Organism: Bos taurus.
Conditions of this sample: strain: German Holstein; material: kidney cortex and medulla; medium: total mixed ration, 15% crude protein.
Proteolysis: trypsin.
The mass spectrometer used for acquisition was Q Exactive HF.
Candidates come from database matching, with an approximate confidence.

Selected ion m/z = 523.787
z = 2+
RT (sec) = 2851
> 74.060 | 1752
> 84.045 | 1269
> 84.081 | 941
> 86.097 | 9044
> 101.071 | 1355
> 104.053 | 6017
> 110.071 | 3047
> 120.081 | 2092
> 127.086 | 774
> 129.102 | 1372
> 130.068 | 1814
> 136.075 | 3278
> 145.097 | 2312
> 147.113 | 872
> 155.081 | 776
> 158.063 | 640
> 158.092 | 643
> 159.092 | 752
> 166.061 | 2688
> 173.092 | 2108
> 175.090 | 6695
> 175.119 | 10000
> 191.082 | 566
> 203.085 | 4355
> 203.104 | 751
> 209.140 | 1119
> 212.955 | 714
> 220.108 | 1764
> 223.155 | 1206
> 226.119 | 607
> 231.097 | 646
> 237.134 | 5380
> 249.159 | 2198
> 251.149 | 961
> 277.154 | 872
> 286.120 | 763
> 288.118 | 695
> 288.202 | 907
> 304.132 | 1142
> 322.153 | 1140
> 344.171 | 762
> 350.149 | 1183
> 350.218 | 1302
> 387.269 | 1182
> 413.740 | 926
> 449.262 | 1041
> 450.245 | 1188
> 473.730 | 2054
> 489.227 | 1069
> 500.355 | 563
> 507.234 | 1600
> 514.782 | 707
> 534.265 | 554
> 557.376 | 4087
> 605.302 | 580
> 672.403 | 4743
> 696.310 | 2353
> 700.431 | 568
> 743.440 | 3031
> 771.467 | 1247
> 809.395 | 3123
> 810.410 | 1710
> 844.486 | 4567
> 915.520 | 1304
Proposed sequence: MATADGLVLR
Estimated probability: 0.99
Close rivals: none
Chemical formula: C44H79N13O14S
Share of listed intensity explained: 54%
Cleavages seen: 9 of 9
Residues the ladder does not order: none
Fragment annotation:
175.119 → y1
86.097 → immonium L/I
175.090 → a2
104.053 → immonium M
672.403 → y6
844.486 → y8
203.085 → b2
557.376 → y5
743.440 → y7
145.097 → int(AT-CO)
173.092 → int(AT)
74.060 → immonium T
915.520 → y9
387.269 → y3
304.132 → b3
449.262 → y9-H2O++
413.740 → y8-H2O++
288.202 → y2
155.081 → int(AT-H2O)
286.120 → b3-H2O
514.782 → precursor-H2O++
288.118 → int(TAD)
158.092 → y1-NH3
500.355 → y4